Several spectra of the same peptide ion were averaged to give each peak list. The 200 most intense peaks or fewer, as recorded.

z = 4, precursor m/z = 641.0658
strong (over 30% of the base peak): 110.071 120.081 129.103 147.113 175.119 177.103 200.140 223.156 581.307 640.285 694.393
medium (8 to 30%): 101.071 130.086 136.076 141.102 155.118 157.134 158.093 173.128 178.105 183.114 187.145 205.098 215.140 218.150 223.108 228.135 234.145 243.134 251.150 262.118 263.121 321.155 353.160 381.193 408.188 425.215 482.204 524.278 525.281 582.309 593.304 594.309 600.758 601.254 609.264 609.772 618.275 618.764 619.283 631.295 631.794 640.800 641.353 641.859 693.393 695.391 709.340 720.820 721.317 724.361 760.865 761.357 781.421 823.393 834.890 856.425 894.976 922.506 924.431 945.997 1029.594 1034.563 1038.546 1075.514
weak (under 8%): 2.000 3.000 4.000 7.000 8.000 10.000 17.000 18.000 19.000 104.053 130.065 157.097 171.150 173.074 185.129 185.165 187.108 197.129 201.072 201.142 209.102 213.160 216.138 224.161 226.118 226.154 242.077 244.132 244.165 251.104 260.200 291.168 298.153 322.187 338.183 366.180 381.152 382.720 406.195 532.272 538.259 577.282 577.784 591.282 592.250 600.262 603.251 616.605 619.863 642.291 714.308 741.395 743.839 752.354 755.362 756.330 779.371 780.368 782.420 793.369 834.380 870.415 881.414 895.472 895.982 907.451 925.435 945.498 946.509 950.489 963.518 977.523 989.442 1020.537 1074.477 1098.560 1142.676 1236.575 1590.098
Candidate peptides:
  NIGDAHTIGTRPDN(deam)GM(ox)LSLGVSYR - 90%
  N(deam)IGDAHTIGTRPDNGM(ox)LSLGVSYR - 5%
The peaks do not settle the modification site.
PTMs: deamidation on N14 and oxidation on M16; Matched intensity: 35%; Protein match: Outer membrane protein A (ompA, P0A910); Organism: Escherichia coli; Stretches of unproven order: N1-I2, G3-T7, G9-N14
Assignments for the first candidate: 200.140 -> a2; 581.307 -> y5; 110.071 -> imm H; 694.393 -> y6; 175.119 -> y1; 781.421 -> y7; 582.309 -> y5 M+1; 136.076 -> imm Y; 425.215 -> y3; 228.135 -> b2; 1034.563 -> y10-64; 524.278 -> y4; 761.357 -> b15^2+ M+1; 834.890 -> b16^2+ M+1; 709.340 -> b7; 158.093 -> y1-17; 321.155 -> y2-17; 408.188 -> y3-17; 760.865 -> b15^2+; 525.281 -> y4 M+1; 695.391 -> y6 M+1; 338.183 -> y2; 834.380 -> b16^2+; 870.415 -> y16^2+; 752.354 -> b15-17^2+; 201.142 -> a2 M+1; 226.118 -> int. GVS-18; 782.420 -> y7 M+1; 244.132 -> int. GVS; 381.152 -> int. GDAH; 1098.560 -> y10; 104.053 -> imm M

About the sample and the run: This sample is of Escherichia coli origin. MS/MS fragmentation: HCD.